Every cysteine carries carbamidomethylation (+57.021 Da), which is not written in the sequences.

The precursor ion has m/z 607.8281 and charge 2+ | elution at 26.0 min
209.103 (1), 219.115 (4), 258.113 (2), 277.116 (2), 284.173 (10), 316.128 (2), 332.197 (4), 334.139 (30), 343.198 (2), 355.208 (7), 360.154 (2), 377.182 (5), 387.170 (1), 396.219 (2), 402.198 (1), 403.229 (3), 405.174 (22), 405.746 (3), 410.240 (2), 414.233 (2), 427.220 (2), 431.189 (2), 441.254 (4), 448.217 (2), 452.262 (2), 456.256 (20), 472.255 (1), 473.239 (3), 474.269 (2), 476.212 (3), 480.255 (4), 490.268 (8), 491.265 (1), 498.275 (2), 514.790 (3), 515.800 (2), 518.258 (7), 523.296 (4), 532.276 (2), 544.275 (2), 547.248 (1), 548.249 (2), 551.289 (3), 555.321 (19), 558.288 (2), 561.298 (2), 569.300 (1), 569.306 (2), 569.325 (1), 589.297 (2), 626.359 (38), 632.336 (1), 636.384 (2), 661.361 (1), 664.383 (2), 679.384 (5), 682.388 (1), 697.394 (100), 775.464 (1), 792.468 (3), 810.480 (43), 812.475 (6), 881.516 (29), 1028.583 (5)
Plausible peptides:
  GEFAIAAVTAHK | 0.99
Mods: none
Chemical formula: C55H87N15O16
Monoisotopic mass: 1213.6455 Da
Bonds covered: 9 of 11
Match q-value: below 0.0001
Interpreted peaks:
209.103  int AH
277.116  int EF
284.173  y2
316.128  b3-H2O
332.197  int FAI
334.139  b3
343.198  int AAVT
355.208  y3
377.182  a4
387.170  b4-H2O
403.229  int FAIA
405.174  b4
405.746  y8²⁺
456.256  y4
514.790  y10²⁺
518.258  b5
555.321  y5
561.298  a6
589.297  b6
626.359  y6
679.384  y7-H2O
697.394  y7
792.468  y8-H2O
810.480  y8
881.516  y9
1028.583  y10

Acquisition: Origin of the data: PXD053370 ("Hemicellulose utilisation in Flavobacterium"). The sample was obtained from Flavobacterium sp. F52. Whole-cell proteomics of Flavobacterium strains grown on xyloglucan versus glucose as sole carbon source to identify the machinery for xyloglucan utilisation. Triplicate cultures were compared by label-free quantification, revealing an induced polysaccharide utilisation locus (XyGUL). Experimental condition: material: whole cells; medium: minimal A medium with glucose. Peptides were produced with trypsin as the protease. The instrument was Orbitrap Fusion.